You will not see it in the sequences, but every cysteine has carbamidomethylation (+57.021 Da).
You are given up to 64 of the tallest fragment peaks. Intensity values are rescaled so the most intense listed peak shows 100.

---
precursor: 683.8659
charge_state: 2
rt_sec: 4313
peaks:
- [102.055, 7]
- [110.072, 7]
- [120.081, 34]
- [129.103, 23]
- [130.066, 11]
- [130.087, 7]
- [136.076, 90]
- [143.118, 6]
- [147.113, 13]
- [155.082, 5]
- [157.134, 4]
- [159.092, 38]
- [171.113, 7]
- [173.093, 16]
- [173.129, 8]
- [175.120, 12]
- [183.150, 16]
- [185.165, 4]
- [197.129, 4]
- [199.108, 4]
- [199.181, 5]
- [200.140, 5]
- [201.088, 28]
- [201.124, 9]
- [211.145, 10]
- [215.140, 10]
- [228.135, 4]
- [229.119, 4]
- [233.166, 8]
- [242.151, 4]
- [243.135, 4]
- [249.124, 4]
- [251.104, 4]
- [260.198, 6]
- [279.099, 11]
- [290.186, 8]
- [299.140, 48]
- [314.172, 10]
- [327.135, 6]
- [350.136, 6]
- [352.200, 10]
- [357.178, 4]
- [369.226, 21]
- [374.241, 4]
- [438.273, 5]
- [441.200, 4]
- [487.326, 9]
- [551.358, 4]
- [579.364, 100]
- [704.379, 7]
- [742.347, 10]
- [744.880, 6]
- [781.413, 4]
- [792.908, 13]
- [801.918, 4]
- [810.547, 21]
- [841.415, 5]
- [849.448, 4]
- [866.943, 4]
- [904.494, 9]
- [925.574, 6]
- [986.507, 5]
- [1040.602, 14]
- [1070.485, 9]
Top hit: YYDDPLINIIK
Confidence in the match: 99%
Other candidates: none close
Molecular formula: C65H99N13O19
Calculated mass: 1365.7180 Da
Precursor mass error: -0.6 ppm
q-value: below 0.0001
Stretches of unproven order: P5-I7, N8-I9
Fragment annotation:
mz,ion
136.076,imm Y
299.140,a2
129.103,y1-H2O
810.547,y7
1040.602,y9
147.113,y1
487.326,y4
130.087,y1-NH3
327.135,b2
260.198,y2
925.574,y8
438.273,int. PLIN
441.200,int. DDPL
551.358,int. PLINI
Probably co-isolated: AEIFPTSALEHFNVDNLK, 3+, precursor 682.35. Ions: b2 201.088, b3 314.172, y3 374.241, y7 849.448, y8 986.507

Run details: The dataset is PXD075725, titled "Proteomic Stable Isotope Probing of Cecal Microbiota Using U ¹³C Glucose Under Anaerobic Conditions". Recorded for this sample: organism: mouse cecal microbiota; treatment: 100% U-13C glucose labelling; medium: deoxygenated M9 medium with 0.3 g/L sodium thioglycolate; setting: anaerobic incubation. The digestion used trypsin. Mass spectrometer: Orbitrap Fusion Lumos. Fragmentation method: HCD.